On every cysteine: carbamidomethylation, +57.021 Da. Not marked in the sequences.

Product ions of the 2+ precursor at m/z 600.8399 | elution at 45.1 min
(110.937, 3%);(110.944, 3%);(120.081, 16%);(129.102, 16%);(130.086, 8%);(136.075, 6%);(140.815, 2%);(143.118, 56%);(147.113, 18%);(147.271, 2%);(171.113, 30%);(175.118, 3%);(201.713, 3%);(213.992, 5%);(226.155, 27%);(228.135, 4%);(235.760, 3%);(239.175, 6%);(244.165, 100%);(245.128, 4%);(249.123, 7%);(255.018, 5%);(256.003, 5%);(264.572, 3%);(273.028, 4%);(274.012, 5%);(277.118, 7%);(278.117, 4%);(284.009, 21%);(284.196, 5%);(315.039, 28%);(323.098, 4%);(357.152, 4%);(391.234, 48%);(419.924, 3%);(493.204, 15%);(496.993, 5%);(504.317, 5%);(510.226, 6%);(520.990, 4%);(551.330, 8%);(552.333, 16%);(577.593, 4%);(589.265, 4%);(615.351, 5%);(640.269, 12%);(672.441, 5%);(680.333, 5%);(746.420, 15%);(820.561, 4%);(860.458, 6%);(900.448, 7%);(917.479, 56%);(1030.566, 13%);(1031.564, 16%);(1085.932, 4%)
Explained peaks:
| m/z | ion |
|---|---|
| 147.113 | y1 |
| 244.165 | y2 |
| 391.234 | y3 |
| 504.317 | y4 |
| 746.420 | y6 |
| 860.458 | y7 |
| 917.479 | y8 |
| 1030.566 | y9 |
| 171.113 | b2 |
| 284.196 | b3 |
| 129.102 | y1-H2O |
| 130.086 | y1-NH3 |
| 226.155 | y2-H2O |
| 615.351 | y5-NH3 |
| 900.448 | y8-NH3 |
| 680.333 | b7-NH3 |
| 143.118 | a2 |
| 245.128 | int. FP |
| 357.152 | int. NNQ |
| 120.081 | immonium F |
| 1031.564 | y9 M+1 |
First choice: GLLGNNQIFPK
Certainty: 99%
Modified residues: none
Chemical formula: C55H89N15O15
Bond coverage: 8 of 10
Precursor neutral mass: 1199.665 Da

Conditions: Sample organism: Homo sapiens. Ion dissociation was performed by HCD.